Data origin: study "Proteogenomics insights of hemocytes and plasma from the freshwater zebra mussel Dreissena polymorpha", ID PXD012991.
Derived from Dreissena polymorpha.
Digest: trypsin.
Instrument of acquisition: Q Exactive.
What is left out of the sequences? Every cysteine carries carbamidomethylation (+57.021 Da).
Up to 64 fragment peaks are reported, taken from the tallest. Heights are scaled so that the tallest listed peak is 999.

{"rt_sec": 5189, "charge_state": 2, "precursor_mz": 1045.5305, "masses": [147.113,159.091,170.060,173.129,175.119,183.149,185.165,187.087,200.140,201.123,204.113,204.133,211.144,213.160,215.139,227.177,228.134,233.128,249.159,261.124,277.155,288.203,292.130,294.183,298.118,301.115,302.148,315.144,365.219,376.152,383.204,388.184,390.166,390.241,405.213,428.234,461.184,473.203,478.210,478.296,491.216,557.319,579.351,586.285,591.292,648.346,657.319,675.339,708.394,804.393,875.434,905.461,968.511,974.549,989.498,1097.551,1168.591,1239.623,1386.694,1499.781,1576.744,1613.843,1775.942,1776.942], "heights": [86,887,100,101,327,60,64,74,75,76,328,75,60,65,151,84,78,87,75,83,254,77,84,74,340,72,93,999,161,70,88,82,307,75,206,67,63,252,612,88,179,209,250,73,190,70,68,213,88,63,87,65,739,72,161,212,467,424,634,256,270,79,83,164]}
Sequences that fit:
1. WQYLLFAAEPYETIAFK (90%)
Formula: C104H144N20O26; Calculated mass: 2089.0561 Da; Mass error: -4.6 ppm; Bonds covered: 13 of 16; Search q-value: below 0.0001; Protein: Splicing factor 3A subunit 2 (DPMN_053575, A0A9D4CMW1); Observed mass: 2089.046 Da; Order taken from the database: W1-Q2, P10-Y11, T13-I14
Assignments:
b2 315.14
immonium W 159.09
y8 968.51
y12 1386.69
b3 478.21
y10 1168.59
y11 1239.62
b2-17 298.12
int(EPY) 390.17
y13 1499.78
y2-17 277.16
y5 579.35
int(PYETIA) 675.34
y9 1097.55
int(QYL) 405.21
b4 591.29
int(PYET) 491.22
y15+i 1776.94
y3 365.22
int(TI) 215.14
y6 708.39
int(PY-28) 233.13
y1 147.11
int(QY) 292.13
int(LL) 227.18
y15 1775.94
int(PY) 261.12
int(YLL) 390.24
y2 294.18
b7-17 905.46
b3-17 461.18